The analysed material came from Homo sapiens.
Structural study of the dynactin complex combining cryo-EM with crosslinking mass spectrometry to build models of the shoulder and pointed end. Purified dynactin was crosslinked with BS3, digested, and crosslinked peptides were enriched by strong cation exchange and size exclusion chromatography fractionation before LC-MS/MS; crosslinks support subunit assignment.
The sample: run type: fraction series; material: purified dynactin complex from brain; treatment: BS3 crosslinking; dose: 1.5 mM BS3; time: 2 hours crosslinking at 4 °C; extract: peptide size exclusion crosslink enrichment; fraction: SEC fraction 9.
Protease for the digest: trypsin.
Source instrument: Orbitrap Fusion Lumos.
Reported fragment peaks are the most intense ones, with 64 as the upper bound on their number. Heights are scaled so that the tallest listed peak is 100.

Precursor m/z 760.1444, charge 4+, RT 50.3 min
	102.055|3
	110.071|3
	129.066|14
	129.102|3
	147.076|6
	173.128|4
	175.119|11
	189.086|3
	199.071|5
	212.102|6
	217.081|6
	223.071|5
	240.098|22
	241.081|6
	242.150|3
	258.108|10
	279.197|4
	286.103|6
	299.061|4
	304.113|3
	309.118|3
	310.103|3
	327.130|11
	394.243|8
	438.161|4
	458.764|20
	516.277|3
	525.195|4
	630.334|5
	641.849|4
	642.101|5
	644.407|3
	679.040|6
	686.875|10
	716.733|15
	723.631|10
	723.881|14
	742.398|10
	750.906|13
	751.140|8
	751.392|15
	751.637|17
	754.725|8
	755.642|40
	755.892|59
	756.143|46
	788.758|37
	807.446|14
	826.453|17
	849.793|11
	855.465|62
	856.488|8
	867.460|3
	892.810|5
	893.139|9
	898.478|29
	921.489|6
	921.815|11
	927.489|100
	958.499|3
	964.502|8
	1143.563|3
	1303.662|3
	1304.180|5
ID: EQSESLSELRQHLQLVEDETELLRR
Reliability: 99%
Formula: C127H213N39O47
Theoretical neutral mass: 3036.5476 Da
Precursor mass error: +0.3 ppm
Matched intensity: 74%
Backbone bonds with an ion: 16 of 24
Protein: Microtubule cross-linking factor 3 (MTCL3, Q5TF21)
Residues: 637-661
Taxon: Homo sapiens
Neutral mass: 3036.548 Da
Order not shown by the fragments: E1-Q2, S7-E8, R10-H12, V16-E17, T20-E21, L22-R24
Ions assigned: a1 at 102.055; immonium H at 110.071; y1 at 175.119; internal SE-CO at 189.086; internal SE-H2O at 199.071; internal SE at 217.081; b2-H2O at 240.098; b2-NH3 at 241.081; internal LQ at 242.150; b2 at 258.108; y4++ at 279.197; internal SES-H2O at 286.103; internal SES at 304.113; b3-H2O at 327.130; y6++ at 394.243; y7++ at 458.764; y8++ at 516.277; y10++ at 630.334; y16+++ at 679.040; y11++ at 686.875; y17+++ at 716.733; y12-NH3++ at 742.398; y12++ at 750.906; prec-H2O++++ at 755.642; prec-NH3++++ at 755.892; prec-NH3++++ 13C at 756.143; y19+++ at 788.758; y13++ at 807.446; y20+++ at 826.453; y21+++ at 855.465; y14-NH3++ at 867.460; y22+++ at 898.478; y23+++ at 927.489; y9-NH3 at 1143.563